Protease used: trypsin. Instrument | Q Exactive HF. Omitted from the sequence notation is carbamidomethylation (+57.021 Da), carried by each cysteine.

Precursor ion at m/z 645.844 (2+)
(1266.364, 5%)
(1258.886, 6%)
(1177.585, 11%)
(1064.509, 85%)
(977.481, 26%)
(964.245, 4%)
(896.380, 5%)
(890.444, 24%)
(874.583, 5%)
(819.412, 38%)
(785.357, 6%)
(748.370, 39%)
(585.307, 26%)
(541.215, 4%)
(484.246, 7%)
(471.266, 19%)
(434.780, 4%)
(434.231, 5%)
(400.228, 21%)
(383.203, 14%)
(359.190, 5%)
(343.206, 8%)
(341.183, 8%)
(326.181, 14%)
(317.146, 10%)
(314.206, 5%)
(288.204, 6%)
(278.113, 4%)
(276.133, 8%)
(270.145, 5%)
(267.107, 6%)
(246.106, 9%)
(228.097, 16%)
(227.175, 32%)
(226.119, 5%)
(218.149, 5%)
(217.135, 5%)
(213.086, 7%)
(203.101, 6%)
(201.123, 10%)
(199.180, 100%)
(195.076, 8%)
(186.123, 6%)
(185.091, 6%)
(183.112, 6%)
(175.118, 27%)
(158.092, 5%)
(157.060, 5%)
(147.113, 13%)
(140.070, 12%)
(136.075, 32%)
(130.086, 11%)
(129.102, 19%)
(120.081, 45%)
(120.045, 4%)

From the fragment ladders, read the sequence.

The precursor has m/z 645.844 and charge 2+, which gives a neutral mass of 1289.673 Da.

Take water plus a proton (19.018) as the start and read the y series from the C-terminus:
y1 175.118: +156.100 = R
y3 343.206: +168.088 = tentatively A + P, order unknown
y4 400.228: +57.022 = G
y5 471.266: +71.038 = A
y6 585.307: +114.041 = N
y7 748.370: +163.063 = Y
y8 819.412: +71.042 = A
y9 890.444: +71.032 = A
y10 977.481: +87.037 = S
y11 1064.509: +87.028 = S
y12 1177.585: +113.076 = L/I
Going from the last y ion to the whole peptide (MH+): 113.10 = L/I

b ladder from the N-terminus, baseline proton = 1.007:
b2 227.175: +226.168 = maybe L/I + L/I
b3 314.206: +87.031 = S

What the steps support is LLSSAAYNAG[gap 168.088]R; they leave the rest open. L stands for leucine or isoleucine, which have the same mass.

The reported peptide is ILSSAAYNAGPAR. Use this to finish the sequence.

PA accounts for the 168.088 gap (calc. 168.090).
Its calculated mass is 1289.673 Da, and the precursor gives 1289.673.

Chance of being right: 99%
Annotated peaks: 199.18 a2; 1064.51 y11; 748.37 y7; 819.41 y8; 136.08 immonium Y; 227.18 b2; 175.12 y1; 585.31 y6; 977.48 y10; 890.44 y9; 400.23 y4; 471.27 y5; 228.10 int. SSA-H2O; 326.18 y3-NH3; 383.20 y4-NH3; 1177.59 y12; 201.12 int. LS; 317.15 int. SSAA; 246.11 int. SSA; 343.21 y3; 183.11 int. LS-H2O; 158.09 y1-NH3; 226.12 int. AGP; 359.19 int. LSSA; 314.21 b3; 278.11 int. YN